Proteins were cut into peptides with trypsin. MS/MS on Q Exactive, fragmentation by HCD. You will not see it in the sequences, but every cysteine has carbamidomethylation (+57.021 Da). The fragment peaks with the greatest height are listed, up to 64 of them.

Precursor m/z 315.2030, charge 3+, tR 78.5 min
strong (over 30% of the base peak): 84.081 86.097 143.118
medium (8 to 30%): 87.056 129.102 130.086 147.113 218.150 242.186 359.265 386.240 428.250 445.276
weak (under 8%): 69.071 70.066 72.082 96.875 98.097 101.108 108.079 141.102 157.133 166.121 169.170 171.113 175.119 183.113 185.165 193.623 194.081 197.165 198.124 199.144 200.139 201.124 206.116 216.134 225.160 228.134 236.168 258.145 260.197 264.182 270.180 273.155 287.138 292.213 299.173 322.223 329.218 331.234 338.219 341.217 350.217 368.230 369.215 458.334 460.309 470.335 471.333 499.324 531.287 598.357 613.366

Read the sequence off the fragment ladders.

Precursor at m/z 315.2030 and 3+, hence neutral mass 942.587 Da.

y ions read from the C-terminal end; the starting point is water plus a proton (19.018):
y1 147.113: +128.095 = K
y2 218.150: +71.037 = A
y3 331.234: +113.084 = L/I
y4 445.276: +114.042 = N
Step from the final y ion to the whole peptide (MH+): 498.32 = residues left unassigned

b series, N-terminal end first, starting from the mass of a proton (1.007):
b2 216.134: +215.127 = perhaps K + S (order unknown)
b3 329.218: +113.084 = L/I
b4 386.240: +57.022 = G
b5 499.324: +113.084 = L/I
b6 613.366: +114.042 = N
Last b -> MH+ - H2O (whole peptide): 312.22 = possibly R + R

The steps fix [215.127 Da]LGLNLAK, where a mass stands for residues that they leave open. Any L could be I.

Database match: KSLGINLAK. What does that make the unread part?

The gap of 215.127 is KS, calculated 215.127.
The peptide's calculated mass is 942.586 Da.

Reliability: confident
Fragment matches: {"K-NH3 immonium": 84.081, "L/I immonium": 86.097, "N immonium": 87.056, "a1": 101.108, "y1-H2O": 129.102, "y1-NH3": 130.086, "internal LG-CO": 143.118, "y1": 147.113, "y3^2+": 166.121, "internal LG": 171.113, "b4^2+": 193.623, "b2-H2O": 198.124, "y2-H2O": 200.139, "y2-NH3": 201.124, "b2": 216.134, "y2": 218.150, "internal IN": 228.134, "internal SLG": 258.145, "internal NLA": 299.173, "b3": 329.218, "y3": 331.234, "internal INL": 341.217, "b4-H2O": 368.230, "b4-NH3": 369.215, "b4": 386.240, "y4-NH3": 428.250, "y4": 445.276, "a5": 471.333, "b5": 499.324, "y6-NH3": 598.357, "b6": 613.366}